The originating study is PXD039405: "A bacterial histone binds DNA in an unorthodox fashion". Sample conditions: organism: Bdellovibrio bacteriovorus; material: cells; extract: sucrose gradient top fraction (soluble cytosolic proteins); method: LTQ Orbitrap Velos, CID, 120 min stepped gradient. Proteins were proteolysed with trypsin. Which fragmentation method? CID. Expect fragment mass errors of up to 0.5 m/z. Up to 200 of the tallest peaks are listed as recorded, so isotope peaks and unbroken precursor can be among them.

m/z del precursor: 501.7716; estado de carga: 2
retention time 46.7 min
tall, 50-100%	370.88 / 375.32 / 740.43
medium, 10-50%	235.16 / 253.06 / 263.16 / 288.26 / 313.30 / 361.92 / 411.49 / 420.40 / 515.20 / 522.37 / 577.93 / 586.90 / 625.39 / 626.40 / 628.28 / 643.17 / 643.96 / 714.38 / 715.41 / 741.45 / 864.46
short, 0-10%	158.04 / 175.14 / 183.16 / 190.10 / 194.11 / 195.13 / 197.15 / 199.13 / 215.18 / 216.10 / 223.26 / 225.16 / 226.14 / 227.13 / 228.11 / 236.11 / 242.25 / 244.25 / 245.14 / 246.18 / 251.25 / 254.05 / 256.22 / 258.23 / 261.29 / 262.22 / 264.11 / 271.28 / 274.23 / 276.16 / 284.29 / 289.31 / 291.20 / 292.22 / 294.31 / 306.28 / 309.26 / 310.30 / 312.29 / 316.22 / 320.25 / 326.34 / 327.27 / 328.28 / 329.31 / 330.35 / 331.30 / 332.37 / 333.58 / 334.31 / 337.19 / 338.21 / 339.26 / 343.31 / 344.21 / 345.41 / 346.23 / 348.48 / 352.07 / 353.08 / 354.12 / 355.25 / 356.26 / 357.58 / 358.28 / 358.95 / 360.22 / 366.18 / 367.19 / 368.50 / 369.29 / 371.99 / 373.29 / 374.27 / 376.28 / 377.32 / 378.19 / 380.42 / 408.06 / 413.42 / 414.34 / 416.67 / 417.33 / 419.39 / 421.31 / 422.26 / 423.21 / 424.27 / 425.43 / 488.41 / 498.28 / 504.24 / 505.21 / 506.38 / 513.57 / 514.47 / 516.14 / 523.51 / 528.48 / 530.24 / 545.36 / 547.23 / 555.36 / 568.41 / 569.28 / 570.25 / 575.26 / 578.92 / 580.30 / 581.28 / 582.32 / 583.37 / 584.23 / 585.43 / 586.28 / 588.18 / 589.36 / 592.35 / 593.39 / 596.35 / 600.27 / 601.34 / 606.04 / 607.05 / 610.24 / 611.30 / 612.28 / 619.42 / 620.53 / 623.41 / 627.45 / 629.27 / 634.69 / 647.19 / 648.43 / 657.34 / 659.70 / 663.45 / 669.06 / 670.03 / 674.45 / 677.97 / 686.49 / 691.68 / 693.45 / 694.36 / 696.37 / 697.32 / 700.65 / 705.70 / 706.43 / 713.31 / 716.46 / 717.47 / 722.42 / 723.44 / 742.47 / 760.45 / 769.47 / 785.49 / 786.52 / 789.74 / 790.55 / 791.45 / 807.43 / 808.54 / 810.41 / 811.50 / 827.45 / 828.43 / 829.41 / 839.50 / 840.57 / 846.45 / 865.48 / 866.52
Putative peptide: YVDHIISR
Probability: 99%
Runners-up: n/a
PTMs: none
Formula: C45H71N13O13
Backbone bonds with an ion: 7 of 7
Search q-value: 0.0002
Protein: Cyclic nucleotide-binding domain-containing protein (B9G79_02585, A0A1Z3N4Y6)
Species: Bdellovibrio bacteriovorus
Residues whose order the peaks leave open: none
Interpreted peaks:
ion	m/z
y1	175.14
a2	235.16
y2	262.22
b2	263.16
y5^2	313.30
b3-18	360.22
y6^2	370.88
y3	375.32
y3 13C	376.28
b3	378.19
y7-18^2	411.49
y7^2	420.40
b4	515.20
b4 13C	516.14
y5	625.39
y5 13C	626.40
b5	628.28
b5 13C	629.27
y6-18	722.42
y6	740.43
b7	828.43
b7 13C	829.41
y7	839.50
y7 13C	840.57